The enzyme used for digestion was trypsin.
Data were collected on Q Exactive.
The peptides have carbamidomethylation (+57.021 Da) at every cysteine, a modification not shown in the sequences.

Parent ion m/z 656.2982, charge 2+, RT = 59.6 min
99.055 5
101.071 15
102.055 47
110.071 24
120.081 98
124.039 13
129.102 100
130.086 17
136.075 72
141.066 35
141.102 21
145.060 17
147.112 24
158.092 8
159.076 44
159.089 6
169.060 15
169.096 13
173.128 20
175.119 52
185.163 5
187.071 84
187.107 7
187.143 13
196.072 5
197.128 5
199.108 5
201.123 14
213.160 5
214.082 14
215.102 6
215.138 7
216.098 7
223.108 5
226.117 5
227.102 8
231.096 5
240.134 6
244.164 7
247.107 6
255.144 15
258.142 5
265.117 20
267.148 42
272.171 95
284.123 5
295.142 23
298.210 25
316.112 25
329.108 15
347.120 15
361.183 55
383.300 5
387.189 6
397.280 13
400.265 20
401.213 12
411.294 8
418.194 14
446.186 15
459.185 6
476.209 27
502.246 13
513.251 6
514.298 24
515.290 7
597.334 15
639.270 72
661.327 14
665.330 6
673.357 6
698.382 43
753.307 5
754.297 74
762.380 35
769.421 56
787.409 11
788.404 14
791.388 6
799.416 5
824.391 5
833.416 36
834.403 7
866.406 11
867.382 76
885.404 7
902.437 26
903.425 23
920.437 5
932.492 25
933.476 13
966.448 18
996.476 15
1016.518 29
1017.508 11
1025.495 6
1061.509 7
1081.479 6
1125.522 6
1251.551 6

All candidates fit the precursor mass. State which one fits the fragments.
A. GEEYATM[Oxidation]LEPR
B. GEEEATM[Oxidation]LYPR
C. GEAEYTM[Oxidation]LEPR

It's A: GEEYATM[Oxidation]LEPR. A count of matched b and y ions gives 11 for A, 6 for B and 8 for C.

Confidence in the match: very high, 99%
Interpreted peaks:
175.12,y1
272.17,y2
401.21,y3
514.30,y4
661.33,y5
762.38,y6
833.42,y7
996.48,y8
1125.52,y9
187.07,b2
316.11,b3
158.09,y1-NH3
255.14,y2-NH3
597.33,y5-CH4SO
698.38,y6-CH4SO
769.42,y7-CH4SO
169.06,b2-H2O
159.08,a2
102.06,imm E
136.08,imm Y